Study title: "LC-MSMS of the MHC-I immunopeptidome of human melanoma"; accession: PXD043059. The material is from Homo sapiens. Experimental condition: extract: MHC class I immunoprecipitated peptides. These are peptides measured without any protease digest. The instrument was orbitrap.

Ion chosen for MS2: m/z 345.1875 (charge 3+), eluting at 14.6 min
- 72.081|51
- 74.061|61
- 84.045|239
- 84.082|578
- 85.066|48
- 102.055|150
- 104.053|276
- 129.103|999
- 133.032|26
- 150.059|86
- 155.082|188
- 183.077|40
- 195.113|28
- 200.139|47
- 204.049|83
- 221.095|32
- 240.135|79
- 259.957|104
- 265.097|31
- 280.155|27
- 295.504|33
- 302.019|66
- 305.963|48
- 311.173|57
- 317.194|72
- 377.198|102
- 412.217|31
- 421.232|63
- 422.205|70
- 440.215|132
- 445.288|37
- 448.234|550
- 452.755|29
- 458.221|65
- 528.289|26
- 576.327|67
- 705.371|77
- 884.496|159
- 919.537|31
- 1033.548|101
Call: EAKEKARAM
Probability: 0.99
PTMs: none | Chemical formula: C42H76N14O14S | Calculated mass: 1032.5386 Da | Precursor error: +2.0 ppm | Explained intensity: 55% | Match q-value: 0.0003 | Protein's organism: Homo sapiens | Order not shown by the fragments: A2-K3
Annotation: imm. E-H2O = 84.05, imm. K-NH3 = 84.08, a1 = 102.06, imm. M = 104.05, y1 = 150.06, b2-H2O = 183.08, y2 = 221.10, y5-NH3++ = 280.16, b3-H2O = 311.17, y3 = 377.20, b4-H2O = 440.22, y4 = 448.23, y8++ = 452.76, b4 = 458.22, y5 = 576.33, y6 = 705.37, b8 = 884.50, precursor = 1033.55